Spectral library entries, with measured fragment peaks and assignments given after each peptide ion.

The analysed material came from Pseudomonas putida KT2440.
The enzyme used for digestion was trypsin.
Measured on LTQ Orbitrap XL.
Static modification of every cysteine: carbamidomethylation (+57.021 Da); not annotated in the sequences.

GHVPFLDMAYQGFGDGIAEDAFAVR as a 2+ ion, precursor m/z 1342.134
-----
195.0871: 100% <b2>
294.1560: 97% <b3>
1048.5433: 54% <y10>
1424.6694: 47% <y14>
563.3301: 42% <y5>
1715.7996: 36% <y16>
2390.1328: 22% <y22>
1195.5587: 22% <y22 2+>
2390.0220: 21%
2032.9154: 17% <y19>
1786.8346: 17% <y17>
1220.5939: 16% <y12>
2390.2437: 15%
1917.8870: 15% <y18>
2389.9111: 14%
1918.8271: 10%
473.2397: 10% <internal PFLD>
2033.8857: 9%
1552.7440: 9% <y15>
878.4359: 8% <y8>
2390.3545: 7%
2389.8003: 6%
-----
Chance of being right: 0.99